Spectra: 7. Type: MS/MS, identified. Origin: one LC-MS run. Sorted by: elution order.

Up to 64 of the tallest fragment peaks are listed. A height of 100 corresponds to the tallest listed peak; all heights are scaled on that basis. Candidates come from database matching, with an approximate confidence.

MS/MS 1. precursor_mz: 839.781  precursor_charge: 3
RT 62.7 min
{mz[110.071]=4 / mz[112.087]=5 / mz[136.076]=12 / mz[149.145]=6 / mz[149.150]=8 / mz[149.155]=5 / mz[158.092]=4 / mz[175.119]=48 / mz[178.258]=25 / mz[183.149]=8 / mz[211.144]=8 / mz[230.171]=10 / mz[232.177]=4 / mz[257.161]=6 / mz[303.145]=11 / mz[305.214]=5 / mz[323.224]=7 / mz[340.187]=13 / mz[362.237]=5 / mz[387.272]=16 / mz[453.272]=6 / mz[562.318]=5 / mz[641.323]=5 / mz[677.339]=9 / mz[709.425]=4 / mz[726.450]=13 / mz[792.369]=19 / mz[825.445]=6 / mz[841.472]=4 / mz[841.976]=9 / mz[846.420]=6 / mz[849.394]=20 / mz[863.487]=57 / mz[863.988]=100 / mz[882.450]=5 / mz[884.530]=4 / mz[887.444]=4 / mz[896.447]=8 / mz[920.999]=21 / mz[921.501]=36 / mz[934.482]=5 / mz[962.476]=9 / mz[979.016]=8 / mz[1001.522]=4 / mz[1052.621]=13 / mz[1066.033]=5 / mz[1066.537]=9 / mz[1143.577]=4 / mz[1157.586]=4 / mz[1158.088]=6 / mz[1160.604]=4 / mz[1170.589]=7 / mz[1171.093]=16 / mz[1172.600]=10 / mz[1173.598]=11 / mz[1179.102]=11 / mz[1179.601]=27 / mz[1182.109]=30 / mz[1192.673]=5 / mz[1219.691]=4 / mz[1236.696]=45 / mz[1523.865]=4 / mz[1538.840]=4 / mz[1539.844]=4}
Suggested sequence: (+304.21)-GAEDDGIYRPSPAGTPLELVR (99%)
Protein match: Striated muscle-specific serine/threonine-protein kinase (Speg, Q62407) | Protein's organism: Mus musculus | Measured neutral mass: 2516.321 Da
Fragment matches: {"y1": 175.119, "y3": 387.272, "y6": 726.450, "y8": 884.530, "y10": 1052.621, "y12": 1236.696, "y16^2+": 863.487, "y17^2+": 920.999, "b1": 362.237, "b3": 562.318, "b4": 677.339, "b5": 792.369, "b6": 849.394, "b7": 962.476, "b9^2+": 641.323, "b15^2+": 896.447, "b17^2+": 1001.522, "b18^2+": 1066.033, "y1-NH3": 158.092, "y2-NH3": 257.161, "y6-NH3": 709.425, "y14-NH3": 1538.840, "b15-H2O^2+": 887.444, "a7": 934.482, "int PL-CO": 183.149, "int PL": 211.144, "int PLE": 340.187, "int PLEL": 453.272, "imm. R-NH3": 112.087, "imm. Y": 136.076, "whole tag": 305.214, "y16^2+ iso1": 863.988, "y17^2+ iso1": 921.501, "b18^2+ iso1": 1066.537, "y14-NH3 iso1": 1539.844}

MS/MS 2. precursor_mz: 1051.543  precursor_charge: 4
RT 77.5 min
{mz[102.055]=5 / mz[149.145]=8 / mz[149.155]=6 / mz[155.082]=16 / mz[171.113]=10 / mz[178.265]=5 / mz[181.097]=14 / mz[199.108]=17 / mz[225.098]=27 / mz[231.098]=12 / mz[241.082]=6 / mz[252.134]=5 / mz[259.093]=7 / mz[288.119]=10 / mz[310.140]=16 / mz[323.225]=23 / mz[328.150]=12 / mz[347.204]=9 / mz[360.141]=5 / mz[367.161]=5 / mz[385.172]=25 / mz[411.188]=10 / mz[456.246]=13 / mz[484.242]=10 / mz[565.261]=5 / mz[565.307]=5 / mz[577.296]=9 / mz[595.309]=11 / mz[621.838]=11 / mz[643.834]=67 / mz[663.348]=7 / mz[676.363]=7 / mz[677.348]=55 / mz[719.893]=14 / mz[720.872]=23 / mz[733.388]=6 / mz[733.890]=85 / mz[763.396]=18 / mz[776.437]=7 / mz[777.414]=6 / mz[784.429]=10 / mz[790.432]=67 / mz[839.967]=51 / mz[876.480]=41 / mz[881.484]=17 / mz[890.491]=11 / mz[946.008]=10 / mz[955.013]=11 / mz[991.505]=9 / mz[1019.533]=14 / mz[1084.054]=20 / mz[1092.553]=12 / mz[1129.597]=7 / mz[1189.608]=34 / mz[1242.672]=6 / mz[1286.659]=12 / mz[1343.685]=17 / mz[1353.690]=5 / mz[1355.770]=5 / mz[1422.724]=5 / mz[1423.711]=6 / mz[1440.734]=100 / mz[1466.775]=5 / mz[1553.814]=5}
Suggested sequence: (+304.21)-SHPSAPWTGQIIVTEEEPTEGVIPGPPTDLSVTEATR (99%)
Protein match: Myomesin-1 (Myom1, Q62234) | Protein's organism: Mus musculus | Measured neutral mass: 4202.143 Da
Fragment matches: {"y3": 347.204, "y5": 577.296, "y6": 676.363, "y7": 763.396, "y8": 876.480, "y9": 991.505, "y10": 1092.553, "y11": 1189.608, "y11^2+": 595.309, "y12": 1286.659, "y12^2+": 643.834, "y13": 1343.685, "y14": 1440.734, "y14^2+": 720.872, "y15": 1553.814, "y15^2+": 777.414, "b5": 784.429, "b6": 881.484, "b10": 1353.690, "b10^2+": 677.348, "b11": 1466.775, "b11^2+": 733.890, "b12^2+": 790.432, "b13^2+": 839.967, "b14^2+": 890.491, "b15^2+": 955.013, "b16^2+": 1019.533, "b17^2+": 1084.054, "y14-H2O": 1422.724, "y14-NH3": 1423.711, "b15-H2O^2+": 946.008, "int PG": 155.082, "int PT-CO": 171.113, "int PT-H2O": 181.097, "int PT": 199.108, "int TE": 231.098, "int EE-H2O": 241.082, "int PGP": 252.134, "int EE": 259.093, "int TEG": 288.119, "int EPT-H2O": 310.140, "int EPT": 328.150, "int TEE": 360.141, "int PTEG": 385.172, "int PPTD": 411.188, "int PTEGV": 484.242, "int PGPPTD": 565.261, "imm. E": 102.055}

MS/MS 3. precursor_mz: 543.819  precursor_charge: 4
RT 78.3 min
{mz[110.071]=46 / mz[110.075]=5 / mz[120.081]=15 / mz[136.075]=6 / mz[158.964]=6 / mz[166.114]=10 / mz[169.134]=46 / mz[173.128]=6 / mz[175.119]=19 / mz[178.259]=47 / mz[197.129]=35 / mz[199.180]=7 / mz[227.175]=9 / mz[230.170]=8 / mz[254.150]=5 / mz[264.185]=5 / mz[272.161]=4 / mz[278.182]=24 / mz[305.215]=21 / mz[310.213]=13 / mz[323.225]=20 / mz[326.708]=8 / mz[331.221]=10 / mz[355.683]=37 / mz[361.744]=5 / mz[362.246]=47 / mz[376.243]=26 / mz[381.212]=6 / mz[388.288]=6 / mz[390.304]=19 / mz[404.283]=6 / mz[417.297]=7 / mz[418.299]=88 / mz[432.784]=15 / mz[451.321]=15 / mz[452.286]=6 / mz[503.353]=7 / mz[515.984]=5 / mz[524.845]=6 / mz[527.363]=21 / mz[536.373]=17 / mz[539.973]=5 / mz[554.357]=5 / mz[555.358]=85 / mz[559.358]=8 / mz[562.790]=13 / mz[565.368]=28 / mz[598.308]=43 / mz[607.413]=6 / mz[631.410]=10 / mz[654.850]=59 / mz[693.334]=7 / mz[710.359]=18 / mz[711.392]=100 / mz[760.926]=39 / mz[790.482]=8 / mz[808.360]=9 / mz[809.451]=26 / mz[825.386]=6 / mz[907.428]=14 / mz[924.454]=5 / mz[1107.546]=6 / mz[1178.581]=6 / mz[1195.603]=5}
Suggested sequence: (+304.21)-LHPVILASIVDSYERR (99%)
Protein match: Eukaryotic translation initiation factor 3 subunit F (Eif3f, Q9DCH4) | Protein's organism: Mus musculus | Measured neutral mass: 2171.247 Da
Fragment matches: {"y1": 175.119, "y2": 331.221, "y2^2+": 166.114, "y5": 710.359, "y5^2+": 355.683, "y6": 825.386, "y7": 924.454, "y9^2+": 562.790, "y10": 1195.603, "y10^2+": 598.308, "y11^2+": 654.850, "y12^2+": 711.392, "y13^2+": 760.926, "y14^2+": 809.451, "y14^3+": 539.973, "b1": 418.299, "b2": 555.358, "b2^2+": 278.182, "b3^2+": 326.708, "b4^2+": 376.243, "b5^2+": 432.784, "b7^2+": 524.845, "y5-NH3": 693.334, "y6-NH3": 808.360, "y7-NH3": 907.428, "y9-NH3": 1107.546, "y10-NH3": 1178.581, "b8-H2O^2+": 559.358, "a1": 390.304, "a2": 527.363, "int PV-CO": 169.134, "int PV": 197.129, "int IL-CO": 199.180, "int IL": 227.175, "int LAS-H2O": 254.150, "int LAS": 272.161, "int PVI": 310.213, "imm. H": 110.071, "imm. Y": 136.075, "whole tag": 305.215}

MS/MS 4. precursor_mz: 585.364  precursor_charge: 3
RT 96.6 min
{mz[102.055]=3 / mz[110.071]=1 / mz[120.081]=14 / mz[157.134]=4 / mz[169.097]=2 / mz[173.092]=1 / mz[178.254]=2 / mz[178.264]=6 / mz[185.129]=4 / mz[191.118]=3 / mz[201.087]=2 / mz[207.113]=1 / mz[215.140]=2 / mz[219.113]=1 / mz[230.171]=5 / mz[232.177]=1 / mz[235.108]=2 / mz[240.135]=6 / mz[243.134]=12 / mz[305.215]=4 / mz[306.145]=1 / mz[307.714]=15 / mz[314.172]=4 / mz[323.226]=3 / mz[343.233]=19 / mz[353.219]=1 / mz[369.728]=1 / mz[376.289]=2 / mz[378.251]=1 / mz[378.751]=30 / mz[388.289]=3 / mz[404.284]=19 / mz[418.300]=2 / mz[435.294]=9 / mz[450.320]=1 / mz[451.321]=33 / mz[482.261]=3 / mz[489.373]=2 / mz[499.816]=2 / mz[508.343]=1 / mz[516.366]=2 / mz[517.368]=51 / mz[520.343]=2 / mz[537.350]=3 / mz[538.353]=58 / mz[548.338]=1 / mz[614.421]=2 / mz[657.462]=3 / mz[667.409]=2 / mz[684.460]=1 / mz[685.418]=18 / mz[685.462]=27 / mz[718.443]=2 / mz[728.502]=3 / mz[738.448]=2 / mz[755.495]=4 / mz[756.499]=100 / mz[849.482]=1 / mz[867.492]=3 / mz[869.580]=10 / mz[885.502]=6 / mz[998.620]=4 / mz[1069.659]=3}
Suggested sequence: (+304.21)-VIPAALEAFSK(+304.21) (99%)
Protein match: Haloacid dehalogenase-like hydrolase domain-containing 5 (Hdhd5, Q91WM2) | Protein's organism: Mus musculus | Measured neutral mass: 1753.070 Da
Fragment matches: {"y1": 451.321, "y2": 538.353, "y3": 685.418, "y5": 885.502, "b1": 404.284, "b2": 517.368, "b3": 614.421, "b4": 685.462, "b5": 756.499, "b6": 869.580, "b7": 998.620, "b8": 1069.659, "y2-H2O": 520.343, "y3-H2O": 667.409, "y4-H2O": 738.448, "y4-H2O^2+": 369.728, "y5-H2O": 867.492, "a1": 376.289, "a2": 489.373, "a4": 657.462, "a5": 728.502, "int AL-CO": 157.134, "int PA": 169.097, "int EA-CO": 173.092, "int AL": 185.129, "int AF-CO": 191.118, "int EA": 201.087, "int FS-CO": 207.113, "int LE-CO": 215.140, "int AF": 219.113, "int FS": 235.108, "int PAA": 240.135, "int LE": 243.134, "int AFS": 306.145, "int ALE": 314.172, "int IPAA": 353.219, "int PAALE": 482.261, "imm. E": 102.055, "imm. F": 120.081, "whole tag": 305.215}

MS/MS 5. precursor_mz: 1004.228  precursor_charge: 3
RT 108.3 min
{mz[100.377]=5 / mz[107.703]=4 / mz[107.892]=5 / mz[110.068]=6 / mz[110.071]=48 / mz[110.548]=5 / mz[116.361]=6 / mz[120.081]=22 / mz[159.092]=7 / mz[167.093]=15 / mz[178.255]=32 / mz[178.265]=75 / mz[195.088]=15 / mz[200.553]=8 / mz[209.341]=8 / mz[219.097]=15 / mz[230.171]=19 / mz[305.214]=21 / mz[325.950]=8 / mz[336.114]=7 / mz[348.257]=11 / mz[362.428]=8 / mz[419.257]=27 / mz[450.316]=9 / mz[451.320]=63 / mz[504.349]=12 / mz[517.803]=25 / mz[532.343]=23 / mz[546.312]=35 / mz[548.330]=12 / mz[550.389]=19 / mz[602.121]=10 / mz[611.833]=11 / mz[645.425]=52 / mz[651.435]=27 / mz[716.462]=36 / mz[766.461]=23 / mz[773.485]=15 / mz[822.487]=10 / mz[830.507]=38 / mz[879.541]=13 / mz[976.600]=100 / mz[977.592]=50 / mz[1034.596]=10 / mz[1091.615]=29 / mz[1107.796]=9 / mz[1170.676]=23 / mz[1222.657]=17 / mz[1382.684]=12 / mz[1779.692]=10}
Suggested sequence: (+304.21)-NLLAGGFGGMC(+57.02)LVFVGHPLDTVK(+304.21) (99%)
Protein match: Mitochondrial carnitine/acylcarnitine carrier protein (Slc25a20, Q9Z2Z6) | Protein's organism: Mus musculus | Measured neutral mass: 3009.662 Da
Fragment matches: {"y1": 451.320, "y2": 550.389, "y3": 651.435, "y4": 766.461, "y5": 879.541, "y6": 976.600, "y8": 1170.676, "b1": 419.257, "b2": 532.343, "b3": 645.425, "b4": 716.462, "b5": 773.485, "b6": 830.507, "b8": 1034.596, "b9": 1091.615, "b10": 1222.657, "b11": 1382.684, "y7-H2O^2+": 548.330, "a2": 504.349, "int GH-CO": 167.093, "int GH": 195.088, "imm. H": 110.071, "imm. F": 120.081, "whole tag": 305.214}

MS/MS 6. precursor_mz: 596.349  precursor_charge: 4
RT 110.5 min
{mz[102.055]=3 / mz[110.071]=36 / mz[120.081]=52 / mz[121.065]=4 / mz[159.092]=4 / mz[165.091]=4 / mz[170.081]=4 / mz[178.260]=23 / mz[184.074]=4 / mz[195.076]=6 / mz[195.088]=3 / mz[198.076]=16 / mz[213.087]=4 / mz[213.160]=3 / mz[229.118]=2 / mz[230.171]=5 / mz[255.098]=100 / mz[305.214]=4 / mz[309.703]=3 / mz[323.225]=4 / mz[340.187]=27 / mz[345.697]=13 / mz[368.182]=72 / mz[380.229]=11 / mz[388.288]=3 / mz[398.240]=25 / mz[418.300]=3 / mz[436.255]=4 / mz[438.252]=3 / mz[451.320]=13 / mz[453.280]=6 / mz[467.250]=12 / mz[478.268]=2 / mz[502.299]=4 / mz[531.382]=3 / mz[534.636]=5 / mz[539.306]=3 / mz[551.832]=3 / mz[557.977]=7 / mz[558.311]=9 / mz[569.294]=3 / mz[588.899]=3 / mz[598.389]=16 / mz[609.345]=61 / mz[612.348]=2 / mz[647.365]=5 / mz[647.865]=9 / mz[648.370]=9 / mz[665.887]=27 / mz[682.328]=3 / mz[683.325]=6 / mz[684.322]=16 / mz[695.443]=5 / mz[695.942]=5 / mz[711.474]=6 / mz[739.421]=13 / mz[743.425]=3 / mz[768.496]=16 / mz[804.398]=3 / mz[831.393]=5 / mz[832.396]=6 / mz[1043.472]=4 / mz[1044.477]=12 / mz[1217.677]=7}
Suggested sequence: (+304.21)-RNDSIIVDIFHGLFK(+304.21) (99%)
Protein match: Ubiquitin carboxyl-terminal hydrolase 15 (Usp15, Q8R5H1) | Protein's organism: Mus musculus | Measured neutral mass: 2381.367 Da
Fragment matches: {"y1": 451.320, "y2": 598.389, "y3": 711.474, "y4": 768.496, "y5^2+": 453.280, "b3^2+": 345.697, "b6^2+": 502.299, "b7^2+": 551.832, "b8": 1217.677, "b8^2+": 609.345, "b9^2+": 665.887, "b10^2+": 739.421, "b12^3+": 557.977, "imm. H": 110.071, "imm. F": 120.081, "whole tag": 305.214, "b12^3+ iso1": 558.311}

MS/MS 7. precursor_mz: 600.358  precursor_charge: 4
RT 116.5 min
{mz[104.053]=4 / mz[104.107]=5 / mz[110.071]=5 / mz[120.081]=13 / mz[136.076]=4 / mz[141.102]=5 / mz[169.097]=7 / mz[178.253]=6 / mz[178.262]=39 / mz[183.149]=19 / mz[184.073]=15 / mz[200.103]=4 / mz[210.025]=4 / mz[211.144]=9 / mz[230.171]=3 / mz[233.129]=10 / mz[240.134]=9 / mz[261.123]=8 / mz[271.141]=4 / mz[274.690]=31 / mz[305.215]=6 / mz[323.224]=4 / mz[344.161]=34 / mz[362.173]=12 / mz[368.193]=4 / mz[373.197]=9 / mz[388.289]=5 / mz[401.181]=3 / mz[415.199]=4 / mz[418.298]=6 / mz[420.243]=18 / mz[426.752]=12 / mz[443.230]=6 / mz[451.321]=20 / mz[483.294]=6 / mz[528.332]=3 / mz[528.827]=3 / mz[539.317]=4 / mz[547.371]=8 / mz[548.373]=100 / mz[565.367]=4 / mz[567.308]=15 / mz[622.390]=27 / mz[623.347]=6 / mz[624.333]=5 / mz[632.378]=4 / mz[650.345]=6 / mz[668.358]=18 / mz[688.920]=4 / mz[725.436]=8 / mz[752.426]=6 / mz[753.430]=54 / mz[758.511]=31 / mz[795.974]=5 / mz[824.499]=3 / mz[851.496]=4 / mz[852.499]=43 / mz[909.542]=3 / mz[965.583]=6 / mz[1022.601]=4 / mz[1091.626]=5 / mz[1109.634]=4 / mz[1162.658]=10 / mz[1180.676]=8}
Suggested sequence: (+304.21)-LFGMVLGSAPYTVPLPK(+304.21) (99%)
Protein match: MICOS complex subunit Mic60 (Immt, Q8CAQ8) | Protein's organism: Mus musculus | Measured neutral mass: 2397.403 Da
Fragment matches: {"y1": 451.321, "y2": 548.373, "y2^2+": 274.690, "y4": 758.511, "b1": 418.298, "b2": 565.367, "b3": 622.390, "b4": 753.430, "b5": 852.499, "b6": 965.583, "b7": 1022.601, "b8": 1109.634, "b9": 1180.676, "b8-H2O": 1091.626, "b9-H2O": 1162.658, "a4": 725.436, "a5": 824.499, "int AP-CO": 141.102, "int AP": 169.097, "int PL-CO": 183.149, "int PL": 211.144, "int PY-CO": 233.129, "int PY": 261.123, "int PYT-H2O": 344.161, "int PYT": 362.173, "imm. M": 104.053, "imm. F": 120.081, "imm. Y": 136.076, "whole tag": 305.215}

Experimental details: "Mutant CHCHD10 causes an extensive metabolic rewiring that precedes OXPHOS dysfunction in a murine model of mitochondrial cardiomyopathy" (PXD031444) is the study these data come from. Taxonomy: Mus musculus. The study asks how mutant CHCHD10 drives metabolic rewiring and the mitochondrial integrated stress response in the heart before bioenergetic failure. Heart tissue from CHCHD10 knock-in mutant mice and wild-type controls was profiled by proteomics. Sample details: material: heart. Protease: trypsin. Spectra from Orbitrap Fusion Lumos, fragmentation method HCD.